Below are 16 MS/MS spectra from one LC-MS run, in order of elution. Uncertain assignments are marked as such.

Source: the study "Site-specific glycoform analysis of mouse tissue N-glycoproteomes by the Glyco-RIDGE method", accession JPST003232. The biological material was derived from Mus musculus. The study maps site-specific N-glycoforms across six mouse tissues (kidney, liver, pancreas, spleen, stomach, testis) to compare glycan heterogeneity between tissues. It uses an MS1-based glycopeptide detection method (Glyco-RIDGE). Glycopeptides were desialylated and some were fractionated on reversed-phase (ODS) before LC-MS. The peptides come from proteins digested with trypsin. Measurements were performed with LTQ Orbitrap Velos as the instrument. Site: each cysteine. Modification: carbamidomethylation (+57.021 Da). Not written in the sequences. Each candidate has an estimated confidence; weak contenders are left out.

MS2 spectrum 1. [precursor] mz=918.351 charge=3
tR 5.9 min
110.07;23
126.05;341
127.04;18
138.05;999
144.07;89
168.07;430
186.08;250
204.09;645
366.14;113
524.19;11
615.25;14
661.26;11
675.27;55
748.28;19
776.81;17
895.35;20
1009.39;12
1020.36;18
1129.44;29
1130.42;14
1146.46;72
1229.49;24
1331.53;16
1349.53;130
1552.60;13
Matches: {"HNFSHCCGK, glycosylated (about 1607 Da of glycan, composition uncertain)": "90%"}
Ions assigned: imm. H = 110.07, oxonium HexNAc fragment = 138.05, oxonium HexNAc fragment = 144.07, oxonium HexNAc-2H2O = 168.07, oxonium HexNAc-H2O = 186.08, oxonium HexNAc = 204.09, oxonium HexHexNAc = 366.14, y4 = 524.19, y5 = 661.26, Y1²⁺ = 675.27, y6 = 748.28, Y2²⁺ = 776.81, y7 = 895.35, y8 = 1009.39, Y0 = 1146.46, Y1 = 1349.53, Y2 = 1552.60

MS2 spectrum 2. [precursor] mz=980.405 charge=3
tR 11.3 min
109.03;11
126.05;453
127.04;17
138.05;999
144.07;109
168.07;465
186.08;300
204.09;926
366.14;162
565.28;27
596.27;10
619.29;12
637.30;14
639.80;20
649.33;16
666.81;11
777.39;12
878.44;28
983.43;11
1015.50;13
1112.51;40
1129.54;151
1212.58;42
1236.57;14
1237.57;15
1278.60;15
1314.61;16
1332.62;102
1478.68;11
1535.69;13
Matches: {"N(HexNAc5Hex4Fuc1)HTQGVCSVK": "90%"}
Ions assigned: oxonium HexNAc fragment = 138.05, oxonium HexNAc fragment = 144.07, oxonium HexNAc-2H2O = 168.07, oxonium HexNAc-H2O = 186.08, oxonium HexNAc = 204.09, oxonium HexHexNAc = 366.14, Y0²⁺ = 565.28, b6-H2O = 619.29, b6 = 637.30, y6 = 649.33, Y1²⁺ = 666.81, y7 = 777.39, y8 = 878.44, b9 = 983.43, y9 = 1015.50, Y0 = 1129.54, Y1 = 1332.62, Y1+Fuc = 1478.68, Y2 = 1535.69

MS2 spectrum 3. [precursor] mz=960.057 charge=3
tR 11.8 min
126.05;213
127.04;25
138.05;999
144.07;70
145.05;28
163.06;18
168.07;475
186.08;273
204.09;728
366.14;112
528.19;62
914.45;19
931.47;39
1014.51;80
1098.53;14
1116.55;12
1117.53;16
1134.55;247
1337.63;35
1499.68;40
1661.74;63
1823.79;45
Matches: no reliable match

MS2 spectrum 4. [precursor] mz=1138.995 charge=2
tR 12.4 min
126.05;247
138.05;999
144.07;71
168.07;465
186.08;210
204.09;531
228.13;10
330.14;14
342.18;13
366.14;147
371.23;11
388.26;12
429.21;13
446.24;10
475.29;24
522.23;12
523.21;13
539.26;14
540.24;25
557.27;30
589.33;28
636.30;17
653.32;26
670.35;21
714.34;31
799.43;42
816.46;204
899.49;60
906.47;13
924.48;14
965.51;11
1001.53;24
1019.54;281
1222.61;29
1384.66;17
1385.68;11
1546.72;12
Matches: {"LN(HexNAc4Hex4)NSQIK": "90%"}
Ions assigned: oxonium HexNAc fragment = 138.05, oxonium HexNAc fragment = 144.07, oxonium HexNAc-2H2O = 168.07, oxonium HexNAc-H2O = 186.08, oxonium HexNAc = 204.09, b2 = 228.13, int. NSQ = 330.14, b3 = 342.18, oxonium HexHexNAc = 366.14, y3-NH3 = 371.23, y3 = 388.26, b4 = 429.21, y4 = 475.29, b5-H2O = 539.26, b5-NH3 = 540.24, b5 = 557.27, y5 = 589.33, b6-NH3 = 653.32, b6 = 670.35, Y0 = 816.46, Y1 = 1019.54, Y2 = 1222.61, Y3 = 1384.66, Y4 = 1546.72

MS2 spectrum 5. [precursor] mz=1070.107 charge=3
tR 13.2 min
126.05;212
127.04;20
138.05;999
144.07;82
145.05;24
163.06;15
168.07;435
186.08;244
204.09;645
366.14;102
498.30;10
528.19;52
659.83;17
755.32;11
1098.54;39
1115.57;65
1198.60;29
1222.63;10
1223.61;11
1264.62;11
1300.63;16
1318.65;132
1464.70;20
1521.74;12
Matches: {"STEVSN(HexNAc4Hex7Fuc1)HTLK": "90%"}
Ions assigned: oxonium HexNAc fragment = 138.05, oxonium HexNAc fragment = 144.07, oxonium HexNAc-2H2O = 168.07, oxonium HexNAc-H2O = 186.08, oxonium HexNAc = 204.09, oxonium HexHexNAc = 366.14, y4 = 498.30, oxonium Hex2HexNAc = 528.19, Y1²⁺ = 659.83, b7 = 755.32, Y0 = 1115.57, Y1 = 1318.65, Y1+Fuc = 1464.70, Y2 = 1521.74

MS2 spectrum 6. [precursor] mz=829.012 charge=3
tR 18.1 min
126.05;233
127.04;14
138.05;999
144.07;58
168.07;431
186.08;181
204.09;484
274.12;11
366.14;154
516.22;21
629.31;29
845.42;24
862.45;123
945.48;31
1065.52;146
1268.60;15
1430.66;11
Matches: {"ICQN(HexNAc4Hex5)LSK": "90%"}
Ions assigned: oxonium HexNAc fragment = 138.05, oxonium HexNAc fragment = 144.07, oxonium HexNAc-2H2O = 168.07, oxonium HexNAc-H2O = 186.08, oxonium HexNAc = 204.09, b2 = 274.12, oxonium HexHexNAc = 366.14, b4 = 516.22, b5 = 629.31, Y0 = 862.45, Y1 = 1065.52, Y2 = 1268.60, Y3 = 1430.66

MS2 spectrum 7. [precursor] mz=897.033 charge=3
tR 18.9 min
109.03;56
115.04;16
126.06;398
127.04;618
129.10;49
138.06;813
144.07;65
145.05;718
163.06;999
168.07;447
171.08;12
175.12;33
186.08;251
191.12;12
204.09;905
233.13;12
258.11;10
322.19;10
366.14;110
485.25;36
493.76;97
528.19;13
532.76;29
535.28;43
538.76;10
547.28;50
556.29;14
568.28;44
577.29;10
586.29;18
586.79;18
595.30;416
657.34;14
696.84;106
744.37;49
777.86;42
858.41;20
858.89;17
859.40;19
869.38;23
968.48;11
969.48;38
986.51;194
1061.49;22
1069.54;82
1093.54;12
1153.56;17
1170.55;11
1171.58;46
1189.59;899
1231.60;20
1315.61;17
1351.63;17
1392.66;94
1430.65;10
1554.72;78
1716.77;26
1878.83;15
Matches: {"KN(HexNAc2Hex8)STAYFR": "90%"}
Ions assigned: oxonium HexNAc fragment = 138.06, oxonium HexNAc fragment = 144.07, oxonium HexNAc-2H2O = 168.07, y1 = 175.12, oxonium HexNAc-H2O = 186.08, oxonium HexNAc = 204.09, y2 = 322.19, oxonium HexHexNAc = 366.14, y3 = 485.25, Y0²⁺ = 493.76, oxonium Hex2HexNAc = 528.19, y4 = 556.29, Y1²⁺ = 595.30, y5 = 657.34, Y2²⁺ = 696.84, y6 = 744.37, Y3²⁺ = 777.86, y7 = 858.41, Y4²⁺ = 858.89, Y0 = 986.51, Y1 = 1189.59, Y2 = 1392.66, Y3 = 1554.72, Y4 = 1716.77, Y5 = 1878.83

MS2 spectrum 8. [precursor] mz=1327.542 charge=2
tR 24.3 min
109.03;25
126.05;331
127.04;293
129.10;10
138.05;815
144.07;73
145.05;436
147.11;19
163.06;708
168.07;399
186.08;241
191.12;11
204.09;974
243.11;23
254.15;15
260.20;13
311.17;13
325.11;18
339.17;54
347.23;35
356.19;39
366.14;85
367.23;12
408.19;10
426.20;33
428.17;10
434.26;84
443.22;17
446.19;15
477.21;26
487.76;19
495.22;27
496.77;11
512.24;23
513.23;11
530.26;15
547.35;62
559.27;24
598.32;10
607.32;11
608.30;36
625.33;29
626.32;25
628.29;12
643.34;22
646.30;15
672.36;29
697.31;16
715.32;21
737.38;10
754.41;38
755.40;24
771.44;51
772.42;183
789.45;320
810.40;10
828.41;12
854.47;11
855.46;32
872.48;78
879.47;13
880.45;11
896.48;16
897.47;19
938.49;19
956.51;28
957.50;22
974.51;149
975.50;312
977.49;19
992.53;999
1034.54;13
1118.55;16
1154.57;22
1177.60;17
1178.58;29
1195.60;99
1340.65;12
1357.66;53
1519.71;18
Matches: {"QN(HexNAc2Hex9)LSSIK": "90%"}
Ions assigned: y1-H2O = 129.10, oxonium HexNAc fragment = 138.05, oxonium HexNAc fragment = 144.07, y1 = 147.11, oxonium HexNAc-2H2O = 168.07, oxonium HexNAc-H2O = 186.08, oxonium HexNAc = 204.09, b2 = 243.11, y2 = 260.20, b3-NH3 = 339.17, y3 = 347.23, b3 = 356.19, oxonium HexHexNAc = 366.14, b4-NH3 = 426.20, y4 = 434.26, b4 = 443.22, Y1²⁺ = 496.77, b5-H2O = 512.24, b5-NH3 = 513.23, b5 = 530.26, y5 = 547.35, b6-H2O = 625.33, b6-NH3 = 626.32, b6 = 643.34, Y0 = 789.45, Y1 = 992.53, Y2 = 1195.60, Y3 = 1357.66, Y4 = 1519.71

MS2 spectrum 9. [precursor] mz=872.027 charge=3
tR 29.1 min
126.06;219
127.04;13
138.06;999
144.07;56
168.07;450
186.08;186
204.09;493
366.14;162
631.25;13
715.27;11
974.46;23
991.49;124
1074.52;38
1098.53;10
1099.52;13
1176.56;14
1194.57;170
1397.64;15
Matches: no confident match

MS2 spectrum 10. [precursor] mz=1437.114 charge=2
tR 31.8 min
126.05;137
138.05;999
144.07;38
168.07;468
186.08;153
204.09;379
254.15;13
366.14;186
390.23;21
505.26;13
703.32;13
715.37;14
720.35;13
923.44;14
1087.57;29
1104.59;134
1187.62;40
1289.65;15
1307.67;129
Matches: {"LSAITNDTAAK, glycosylated (about 1769 Da of glycan, composition uncertain)": "90%"}
Ions assigned: oxonium HexNAc fragment = 138.05, oxonium HexNAc fragment = 144.07, oxonium HexNAc-2H2O = 168.07, oxonium HexNAc-H2O = 186.08, oxonium HexNAc = 204.09, b3-H2O = 254.15, oxonium HexHexNAc = 366.14, y4 = 390.23, y5 = 505.26, y7-NH3 = 703.32, b7 = 715.37, y7 = 720.35, Y0 = 1104.59, Y1 = 1307.67

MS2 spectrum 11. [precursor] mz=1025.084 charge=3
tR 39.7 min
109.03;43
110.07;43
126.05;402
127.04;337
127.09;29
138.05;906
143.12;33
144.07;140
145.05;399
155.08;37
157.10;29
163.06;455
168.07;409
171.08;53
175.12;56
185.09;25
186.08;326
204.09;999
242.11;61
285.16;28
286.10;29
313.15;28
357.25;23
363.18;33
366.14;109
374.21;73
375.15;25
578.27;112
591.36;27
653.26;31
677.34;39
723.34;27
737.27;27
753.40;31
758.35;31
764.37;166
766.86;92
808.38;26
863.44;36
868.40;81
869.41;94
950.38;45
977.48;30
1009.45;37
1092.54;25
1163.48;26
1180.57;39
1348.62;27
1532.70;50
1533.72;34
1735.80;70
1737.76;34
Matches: {"SPGAQDN(HexNAc2Hex7)VSVSQGMR": "90%"}
Ions assigned: int. PG-CO = 127.09, oxonium HexNAc fragment = 138.05, oxonium HexNAc fragment = 144.07, int. PG = 155.08, a2 = 157.10, oxonium HexNAc-2H2O = 168.07, y1 = 175.12, b2 = 185.09, oxonium HexNAc-H2O = 186.08, oxonium HexNAc = 204.09, b3 = 242.11, a4 = 285.16, b4 = 313.15, y3 = 363.18, oxonium HexHexNAc = 366.14, y5 = 578.27, b7-NH3 = 653.26, y6 = 677.34, y14²⁺ = 723.34, y7 = 764.37, Y0²⁺ = 766.86, y8 = 863.44, Y1²⁺ = 868.40, y9 = 977.48, y13 = 1348.62, Y0 = 1532.70, Y1 = 1735.80

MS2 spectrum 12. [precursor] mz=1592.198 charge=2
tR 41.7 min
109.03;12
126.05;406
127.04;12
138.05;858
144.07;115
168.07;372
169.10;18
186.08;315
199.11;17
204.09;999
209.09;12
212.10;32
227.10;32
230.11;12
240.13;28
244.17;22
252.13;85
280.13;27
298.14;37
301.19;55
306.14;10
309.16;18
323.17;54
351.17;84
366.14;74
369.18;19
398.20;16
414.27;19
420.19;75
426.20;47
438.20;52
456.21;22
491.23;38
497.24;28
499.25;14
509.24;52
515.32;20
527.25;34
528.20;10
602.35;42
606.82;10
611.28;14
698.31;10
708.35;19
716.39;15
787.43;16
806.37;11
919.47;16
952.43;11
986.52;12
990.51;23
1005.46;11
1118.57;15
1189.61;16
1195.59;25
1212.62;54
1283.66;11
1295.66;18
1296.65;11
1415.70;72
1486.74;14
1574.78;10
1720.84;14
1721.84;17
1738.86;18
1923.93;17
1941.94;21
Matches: {"EPAASAPEAQANSTLGPK, glycosylated (about 1445 Da of glycan, composition uncertain)": "90%"}
Ions assigned: oxonium HexNAc fragment = 138.05, oxonium HexNAc fragment = 144.07, oxonium HexNAc-2H2O = 168.07, int. PA = 169.10, oxonium HexNAc-H2O = 186.08, a2 = 199.11, oxonium HexNAc = 204.09, b2-H2O = 209.09, int. AAS-H2O = 212.10, b2 = 227.10, int. AAS = 230.11, int. PAA = 240.13, y2 = 244.17, b3-H2O = 280.13, b3 = 298.14, y3 = 301.19, b4-H2O = 351.17, oxonium HexHexNAc = 366.14, b4 = 369.18, int. PAASA = 398.20, y4 = 414.27, int. PEAQ = 426.20, b5-H2O = 438.20, b5 = 456.21, int. PEAQA = 497.24, a6 = 499.25, b6-H2O = 509.24, y5 = 515.32, b6 = 527.25, y6 = 602.35, y12²⁺ = 606.82, int. PEAQAN = 611.28, y7 = 716.39, y8 = 787.43, b9-H2O = 806.37, b10 = 952.43, y10 = 986.52, b11-H2O = 1005.46, y12-NH3 = 1195.59, y12 = 1212.62, y13 = 1283.66, Y0 = 1738.86, Y1 = 1941.94

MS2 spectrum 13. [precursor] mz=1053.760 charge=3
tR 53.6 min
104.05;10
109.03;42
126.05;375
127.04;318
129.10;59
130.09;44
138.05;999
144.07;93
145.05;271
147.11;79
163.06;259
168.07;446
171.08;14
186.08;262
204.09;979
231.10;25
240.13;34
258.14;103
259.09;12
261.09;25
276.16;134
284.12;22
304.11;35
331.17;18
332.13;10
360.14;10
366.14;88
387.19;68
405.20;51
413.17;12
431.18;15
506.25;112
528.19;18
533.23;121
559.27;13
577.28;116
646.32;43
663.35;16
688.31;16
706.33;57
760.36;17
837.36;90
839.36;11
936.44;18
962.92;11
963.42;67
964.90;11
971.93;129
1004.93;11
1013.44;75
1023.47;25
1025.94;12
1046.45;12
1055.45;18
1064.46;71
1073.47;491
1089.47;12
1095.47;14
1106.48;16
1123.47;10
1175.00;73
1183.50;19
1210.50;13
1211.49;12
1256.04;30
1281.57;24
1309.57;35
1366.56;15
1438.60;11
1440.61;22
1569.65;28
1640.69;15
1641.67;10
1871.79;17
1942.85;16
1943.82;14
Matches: {"SSRSDIN(HexNAc2Hex5)CSVMEATEEK": "90%"}
Ions assigned: imm. M = 104.05, y1-H2O = 129.10, y1-NH3 = 130.09, oxonium HexNAc fragment = 138.05, oxonium HexNAc fragment = 144.07, y1 = 147.11, oxonium HexNAc-2H2O = 168.07, oxonium HexNAc-H2O = 186.08, oxonium HexNAc = 204.09, int. TE = 231.10, y2-H2O = 258.14, int. EE = 259.09, int. ME = 261.09, y2 = 276.16, b3 = 331.17, int. MEA = 332.13, oxonium HexHexNAc = 366.14, y3-H2O = 387.19, y3 = 405.20, int. EATE = 431.18, y4 = 506.25, oxonium Hex2HexNAc = 528.19, b5 = 533.23, y5-H2O = 559.27, y5 = 577.28, b6 = 646.32, y6-H2O = 688.31, y6 = 706.33, b7 = 760.36, y7 = 837.36, y8 = 936.44, Y0²⁺ = 971.93, y9 = 1023.47, Y1²⁺ = 1073.47, b10-NH3 = 1089.47, b10 = 1106.48, Y2²⁺ = 1175.00, y10 = 1183.50, Y3²⁺ = 1256.04, b12 = 1366.56, Y0 = 1942.85

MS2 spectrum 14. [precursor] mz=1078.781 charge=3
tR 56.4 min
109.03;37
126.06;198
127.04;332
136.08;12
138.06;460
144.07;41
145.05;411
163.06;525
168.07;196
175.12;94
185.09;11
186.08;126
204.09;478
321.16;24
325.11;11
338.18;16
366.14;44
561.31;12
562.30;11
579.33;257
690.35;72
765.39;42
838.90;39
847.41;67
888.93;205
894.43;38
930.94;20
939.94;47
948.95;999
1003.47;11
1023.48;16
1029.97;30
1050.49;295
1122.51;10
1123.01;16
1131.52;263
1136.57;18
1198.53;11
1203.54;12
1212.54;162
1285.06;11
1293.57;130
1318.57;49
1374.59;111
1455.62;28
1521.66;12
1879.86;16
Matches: {"AN(HexNAc2Hex7)ESRLEEADQLYR": "90%"}
Ions assigned: imm. Y = 136.08, oxonium HexNAc fragment = 138.06, oxonium HexNAc fragment = 144.07, oxonium HexNAc-2H2O = 168.07, y1 = 175.12, oxonium HexNAc-H2O = 186.08, oxonium HexNAc = 204.09, y2-NH3 = 321.16, y2 = 338.18, oxonium HexHexNAc = 366.14, y4-H2O = 561.31, y4-NH3 = 562.30, y4 = 579.33, y11²⁺ = 690.35, y6 = 765.39, Y0²⁺ = 847.41, y7 = 894.43, Y1²⁺ = 948.95, y8 = 1023.48, Y2²⁺ = 1050.49, Y3²⁺ = 1131.52, y9 = 1136.57, Y4²⁺ = 1212.54, Y5²⁺ = 1293.57

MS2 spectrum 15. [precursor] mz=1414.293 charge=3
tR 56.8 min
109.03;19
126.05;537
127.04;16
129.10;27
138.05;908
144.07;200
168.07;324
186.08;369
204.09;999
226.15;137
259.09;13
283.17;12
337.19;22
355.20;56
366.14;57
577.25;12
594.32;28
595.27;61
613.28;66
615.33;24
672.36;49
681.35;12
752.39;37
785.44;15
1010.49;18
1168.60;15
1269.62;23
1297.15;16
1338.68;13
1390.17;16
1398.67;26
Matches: no peptide assigned

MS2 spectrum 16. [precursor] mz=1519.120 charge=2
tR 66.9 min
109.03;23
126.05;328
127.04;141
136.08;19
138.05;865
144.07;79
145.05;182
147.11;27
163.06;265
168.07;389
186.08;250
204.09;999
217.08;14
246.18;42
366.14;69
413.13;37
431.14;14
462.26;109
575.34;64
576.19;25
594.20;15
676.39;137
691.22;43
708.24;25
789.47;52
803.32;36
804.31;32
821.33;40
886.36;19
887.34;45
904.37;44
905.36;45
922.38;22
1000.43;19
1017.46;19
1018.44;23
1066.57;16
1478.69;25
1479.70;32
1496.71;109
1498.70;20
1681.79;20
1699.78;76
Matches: {"EADDYN(HexNAc2Hex7)LTISEVK": "90%"}
Ions assigned: imm. Y = 136.08, oxonium HexNAc fragment = 138.05, oxonium HexNAc fragment = 144.07, y1 = 147.11, oxonium HexNAc-2H2O = 168.07, oxonium HexNAc-H2O = 186.08, oxonium HexNAc = 204.09, int. SE = 217.08, y2 = 246.18, oxonium HexHexNAc = 366.14, b4-H2O = 413.13, b4 = 431.14, y4 = 462.26, y5 = 575.34, b5-H2O = 576.19, b5 = 594.20, y6 = 676.39, b6-NH3 = 691.22, b6 = 708.24, y7 = 789.47, b7-H2O = 803.32, b7-NH3 = 804.31, b7 = 821.33, b8-H2O = 904.37, b8 = 922.38, b9-H2O = 1017.46, b9-NH3 = 1018.44, y9 = 1066.57, Y0 = 1496.71, Y1 = 1699.78